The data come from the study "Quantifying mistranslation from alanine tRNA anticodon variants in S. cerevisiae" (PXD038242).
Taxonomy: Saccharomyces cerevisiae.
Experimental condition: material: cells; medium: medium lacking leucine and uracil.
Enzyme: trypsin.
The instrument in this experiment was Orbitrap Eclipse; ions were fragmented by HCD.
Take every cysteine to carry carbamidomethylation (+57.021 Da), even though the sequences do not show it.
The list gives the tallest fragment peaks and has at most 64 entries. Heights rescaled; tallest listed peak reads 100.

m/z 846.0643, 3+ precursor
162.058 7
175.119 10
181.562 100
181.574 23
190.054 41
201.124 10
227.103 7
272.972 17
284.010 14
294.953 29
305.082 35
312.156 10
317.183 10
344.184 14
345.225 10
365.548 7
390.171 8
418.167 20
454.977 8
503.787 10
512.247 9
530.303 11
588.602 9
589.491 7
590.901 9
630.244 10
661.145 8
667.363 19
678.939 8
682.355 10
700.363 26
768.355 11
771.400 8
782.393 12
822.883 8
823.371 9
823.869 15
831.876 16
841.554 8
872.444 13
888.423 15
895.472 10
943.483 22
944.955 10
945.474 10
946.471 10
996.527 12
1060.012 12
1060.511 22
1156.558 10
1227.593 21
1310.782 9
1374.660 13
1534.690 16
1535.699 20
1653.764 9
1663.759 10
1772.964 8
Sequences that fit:
- (ac)-M(ox)DITELLQCFACTLDHNAAVR | 99%
Error: +6.1 ppm | Backbone bonds with an ion: 17 of 20 | Source protein: Nonsense-mediated mRNA decay protein 5 (NMD5, P46970) | Species: Saccharomyces cerevisiae | Neutral mass: 2535.171 Da | Residues whose order the peaks leave open: T4-E5, N17-A18, A19-V20
Fragment matches:
* 162.058 = a1
* 175.119 = y1
* 190.054 = b1
* 305.082 = b2
* 344.184 = int(ITE)
* 345.225 = y3
* 390.171 = a3
* 418.167 = b3
* 530.303 = y5
* 630.244 = b5-H2O
* 667.363 = y6
* 782.393 = y7
* 822.883 = y14-H2O²⁺
* 823.371 = y14-NH3²⁺
* 823.869 = y14-NH3²⁺ isotope
* 831.876 = y14²⁺
* 888.423 = y15²⁺
* 895.472 = y8
* 944.955 = y16²⁺
* 996.527 = y9
* 1060.012 = y18²⁺
* 1060.511 = y18²⁺ isotope
* 1156.558 = y10
* 1227.593 = y11
* 1374.660 = y12
* 1534.690 = y13
* 1535.699 = y13 isotope